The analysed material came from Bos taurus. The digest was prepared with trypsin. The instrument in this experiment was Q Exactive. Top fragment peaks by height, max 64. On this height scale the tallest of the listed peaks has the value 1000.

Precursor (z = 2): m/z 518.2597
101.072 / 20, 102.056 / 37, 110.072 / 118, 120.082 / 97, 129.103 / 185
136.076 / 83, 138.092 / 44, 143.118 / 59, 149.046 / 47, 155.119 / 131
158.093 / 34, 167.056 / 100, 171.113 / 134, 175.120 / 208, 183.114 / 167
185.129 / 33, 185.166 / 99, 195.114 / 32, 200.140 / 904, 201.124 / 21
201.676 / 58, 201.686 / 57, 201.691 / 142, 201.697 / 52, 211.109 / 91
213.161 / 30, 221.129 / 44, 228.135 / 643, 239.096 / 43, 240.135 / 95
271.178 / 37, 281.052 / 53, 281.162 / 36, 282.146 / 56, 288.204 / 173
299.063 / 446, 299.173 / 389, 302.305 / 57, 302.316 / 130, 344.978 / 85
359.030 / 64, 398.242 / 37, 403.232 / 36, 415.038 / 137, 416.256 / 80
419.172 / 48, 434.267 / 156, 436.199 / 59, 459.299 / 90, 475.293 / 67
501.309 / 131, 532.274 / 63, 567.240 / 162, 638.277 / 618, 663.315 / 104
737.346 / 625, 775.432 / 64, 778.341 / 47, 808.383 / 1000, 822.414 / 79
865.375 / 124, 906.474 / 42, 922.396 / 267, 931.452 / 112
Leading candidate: NLAVAMC[+57.0215]TR
Probability: 0.99
Modified residues: carbamidomethylation on C7
Elemental formula: C41H74N14O13S2
Monoisotopic mass: 1034.5001 Da
Mass error: +4.6 ppm
Intensity explained: 55%
Bond coverage: 6 of 8
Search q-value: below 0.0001
From protein: Proteasome assembly chaperone 4 (PSMG4, F1MDD0)
Protein positions: 49-57
Organism: Bos taurus
Fragment annotation:
mz,ion
808.383,y7
200.140,a2
228.135,b2
737.346,y6
638.277,y5
299.173,b3
175.120,y1
567.240,y4
171.113,internal AV
211.109,b2-NH3
143.118,internal AV-CO
436.199,y3
282.146,b3-NH3
419.172,y3-NH3
398.242,b4
271.178,a3
281.162,b3-H2O
158.093,y1-NH3
185.129,internal LA